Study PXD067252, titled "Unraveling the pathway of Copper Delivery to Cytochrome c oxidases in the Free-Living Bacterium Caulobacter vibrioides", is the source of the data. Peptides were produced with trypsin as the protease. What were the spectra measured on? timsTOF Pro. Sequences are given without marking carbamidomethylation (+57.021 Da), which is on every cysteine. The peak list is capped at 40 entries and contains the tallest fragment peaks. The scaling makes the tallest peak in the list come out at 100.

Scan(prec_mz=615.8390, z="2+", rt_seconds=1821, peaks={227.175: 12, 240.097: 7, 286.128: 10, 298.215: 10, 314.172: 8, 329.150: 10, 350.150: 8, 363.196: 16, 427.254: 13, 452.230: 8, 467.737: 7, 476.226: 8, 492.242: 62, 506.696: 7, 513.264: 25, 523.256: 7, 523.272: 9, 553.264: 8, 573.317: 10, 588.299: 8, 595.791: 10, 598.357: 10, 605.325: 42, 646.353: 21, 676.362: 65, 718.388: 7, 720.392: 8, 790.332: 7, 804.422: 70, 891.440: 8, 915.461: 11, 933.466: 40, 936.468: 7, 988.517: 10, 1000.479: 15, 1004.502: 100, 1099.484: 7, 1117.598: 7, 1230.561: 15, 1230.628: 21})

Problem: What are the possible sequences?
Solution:
* LLAEQALETSR	99%

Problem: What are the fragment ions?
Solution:
* 1004.502 = y9
* 804.422 = y7
* 676.362 = y6
* 492.242 = y4
* 605.325 = y5
* 933.466 = y8
* 363.196 = y3
* 427.254 = b4
* 227.175 = b2
* 915.461 = y8-18
* 298.215 = b3
* 588.299 = y5-17
* 314.172 = LAE internal
* 1117.598 = y10

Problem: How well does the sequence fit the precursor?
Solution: Taking 615.8381 as the calculated m/z, the error equals +1.5 ppm.

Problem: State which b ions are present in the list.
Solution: b2, b3 and b4.

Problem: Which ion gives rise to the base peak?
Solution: For m/z 1004.502, the assignment is y9: the last 9 residues (AEQALETSR), charge 1+.

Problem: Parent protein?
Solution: Sensory/regulatory protein RpfC (CCNA_02752, A0A0H3CD08), residues 182 to 192.